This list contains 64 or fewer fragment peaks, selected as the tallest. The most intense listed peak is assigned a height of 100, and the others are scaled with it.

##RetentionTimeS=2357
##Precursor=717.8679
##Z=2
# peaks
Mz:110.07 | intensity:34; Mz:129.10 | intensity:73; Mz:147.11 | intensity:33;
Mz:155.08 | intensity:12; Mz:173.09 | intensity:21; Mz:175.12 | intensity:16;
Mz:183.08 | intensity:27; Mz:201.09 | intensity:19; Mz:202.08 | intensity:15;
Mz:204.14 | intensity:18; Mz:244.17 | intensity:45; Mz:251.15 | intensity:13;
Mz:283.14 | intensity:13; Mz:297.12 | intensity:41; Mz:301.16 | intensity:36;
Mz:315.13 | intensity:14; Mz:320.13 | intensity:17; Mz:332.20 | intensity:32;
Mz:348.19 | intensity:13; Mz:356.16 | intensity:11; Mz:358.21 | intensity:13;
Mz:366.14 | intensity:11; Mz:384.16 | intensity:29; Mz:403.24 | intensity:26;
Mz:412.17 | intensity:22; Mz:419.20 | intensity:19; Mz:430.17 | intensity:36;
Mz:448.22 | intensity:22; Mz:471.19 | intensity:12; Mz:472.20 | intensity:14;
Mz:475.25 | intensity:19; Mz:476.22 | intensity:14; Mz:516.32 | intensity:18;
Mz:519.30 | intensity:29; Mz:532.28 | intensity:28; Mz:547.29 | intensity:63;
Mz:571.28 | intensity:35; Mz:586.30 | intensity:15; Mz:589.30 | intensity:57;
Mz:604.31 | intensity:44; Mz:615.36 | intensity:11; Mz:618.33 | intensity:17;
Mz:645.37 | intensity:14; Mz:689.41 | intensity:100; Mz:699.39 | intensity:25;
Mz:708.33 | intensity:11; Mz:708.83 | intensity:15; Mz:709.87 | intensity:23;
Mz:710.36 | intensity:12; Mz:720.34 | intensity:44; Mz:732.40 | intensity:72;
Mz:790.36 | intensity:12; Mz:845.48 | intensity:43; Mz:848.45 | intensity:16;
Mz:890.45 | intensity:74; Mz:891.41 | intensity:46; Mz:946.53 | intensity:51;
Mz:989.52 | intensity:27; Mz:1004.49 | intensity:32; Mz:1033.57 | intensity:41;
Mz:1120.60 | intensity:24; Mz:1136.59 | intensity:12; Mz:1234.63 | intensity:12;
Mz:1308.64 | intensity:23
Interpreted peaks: 129.10 y1-H2O | 147.11 y1 | 173.09 a2 | 183.08 b2-H2O | 201.09 b2 | 297.12 b3-H2O | 315.13 b3 | 332.20 y3 | 384.16 b4-H2O | 403.24 y4 | 471.19 b5-H2O | 516.32 y5 | 645.37 y6 | 732.40 y7 | 845.48 y8 | 946.53 y9 | 1033.57 y10 | 1120.60 y11 | 1234.63 y12
Interpretation: EANSSTLSELAGQK [99%]
Modifications: none | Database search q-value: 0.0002 | Neutral mass: 1433.721 Da
Likely also present: EYHLTEADWNR, 2+, precursor 717.34. Ions: 175.12 y1 | 475.25 y3 | 790.36 y6 | 891.41 y7 | 1004.49 y8

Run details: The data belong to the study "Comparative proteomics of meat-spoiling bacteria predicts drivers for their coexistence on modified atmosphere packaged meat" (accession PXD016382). The sample: material: bacterial cells; medium: meat simulation medium; time: exponential growth phase. Digested with trypsin. Setup: Q Exactive HF-X, HCD.